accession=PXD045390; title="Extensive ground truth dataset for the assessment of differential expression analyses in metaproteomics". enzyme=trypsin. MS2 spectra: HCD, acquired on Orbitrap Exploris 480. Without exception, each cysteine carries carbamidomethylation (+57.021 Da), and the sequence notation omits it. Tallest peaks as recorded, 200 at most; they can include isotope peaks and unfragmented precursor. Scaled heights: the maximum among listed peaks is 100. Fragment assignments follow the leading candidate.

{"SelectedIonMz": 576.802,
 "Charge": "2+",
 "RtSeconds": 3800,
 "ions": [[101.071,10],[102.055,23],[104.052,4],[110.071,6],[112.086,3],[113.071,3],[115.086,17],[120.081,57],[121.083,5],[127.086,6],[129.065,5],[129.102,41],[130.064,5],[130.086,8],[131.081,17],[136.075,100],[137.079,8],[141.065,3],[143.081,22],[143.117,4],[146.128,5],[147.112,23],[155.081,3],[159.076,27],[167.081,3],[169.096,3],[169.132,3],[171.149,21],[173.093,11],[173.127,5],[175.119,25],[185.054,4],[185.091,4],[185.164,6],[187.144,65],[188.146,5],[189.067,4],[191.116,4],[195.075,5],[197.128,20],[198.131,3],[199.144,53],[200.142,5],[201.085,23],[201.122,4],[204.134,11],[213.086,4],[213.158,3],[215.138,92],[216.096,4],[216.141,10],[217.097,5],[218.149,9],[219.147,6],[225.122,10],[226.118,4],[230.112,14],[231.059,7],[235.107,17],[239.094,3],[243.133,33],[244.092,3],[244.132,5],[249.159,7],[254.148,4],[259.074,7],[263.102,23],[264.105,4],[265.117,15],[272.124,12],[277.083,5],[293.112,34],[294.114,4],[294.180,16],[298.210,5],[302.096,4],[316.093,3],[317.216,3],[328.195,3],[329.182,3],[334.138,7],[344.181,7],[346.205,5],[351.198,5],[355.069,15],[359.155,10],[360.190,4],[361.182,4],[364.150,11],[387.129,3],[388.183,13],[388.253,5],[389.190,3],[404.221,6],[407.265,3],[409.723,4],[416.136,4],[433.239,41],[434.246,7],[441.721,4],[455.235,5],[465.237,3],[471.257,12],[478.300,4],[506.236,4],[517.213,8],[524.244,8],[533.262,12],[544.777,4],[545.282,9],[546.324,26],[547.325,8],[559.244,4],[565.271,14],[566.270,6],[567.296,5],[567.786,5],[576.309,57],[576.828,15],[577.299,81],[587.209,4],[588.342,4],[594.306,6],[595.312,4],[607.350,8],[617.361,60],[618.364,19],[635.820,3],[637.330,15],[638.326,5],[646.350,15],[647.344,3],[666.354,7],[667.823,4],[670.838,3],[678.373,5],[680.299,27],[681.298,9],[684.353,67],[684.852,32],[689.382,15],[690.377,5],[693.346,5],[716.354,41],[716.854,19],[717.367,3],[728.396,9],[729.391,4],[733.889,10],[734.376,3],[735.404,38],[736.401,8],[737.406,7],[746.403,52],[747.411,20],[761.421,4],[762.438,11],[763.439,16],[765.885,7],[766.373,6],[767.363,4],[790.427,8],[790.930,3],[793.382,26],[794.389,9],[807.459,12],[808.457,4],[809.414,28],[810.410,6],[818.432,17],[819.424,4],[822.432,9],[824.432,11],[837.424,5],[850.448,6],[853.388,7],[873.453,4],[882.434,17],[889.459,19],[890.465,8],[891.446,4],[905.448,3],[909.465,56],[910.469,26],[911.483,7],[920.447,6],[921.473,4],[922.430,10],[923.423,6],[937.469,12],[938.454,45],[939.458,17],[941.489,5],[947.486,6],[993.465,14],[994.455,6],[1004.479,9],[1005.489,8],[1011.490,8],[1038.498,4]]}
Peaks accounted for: y(1) +R 175.119 | y(3) +TQ 404.221 | y(4) +E 533.262 | y(5) +L 646.350 | y(6) +Y 809.414 | y(7) +E 938.454 | b(2) +TL 215.138 | b(3) +E 344.181 | y(7)-H2O 920.447 | b(2)-H2O 197.128 | a(2) 187.144 | p-H2O++ 567.786 | int(ETQ) 359.155 | imm. Q 101.071 | imm. E 102.055 | imm. R-NH3 112.086 | imm. Y 136.075 | imm. Y M+1 137.079 | a(2) M+1 188.146 | b(2)-H2O M+1 198.131 | b(2) M+1 216.141 | y(6) M+1 810.410 | y(7) M+1 939.458
Likeliest peptide: TLEYLETQR (90%)
Matched intensity: 20%
Cleavages seen: 6 of 8
Probable second peptide in the scan: ELYEAISQAK [z=2] - y(1) 147.112 | y(2) 218.149 | b(2) 243.133 | y(3) 346.205 | y(4) 433.239 | y(5) 546.324 | y(6) 617.361 | y(7) 746.403 | y(8) 909.465 | b(9) 1005.489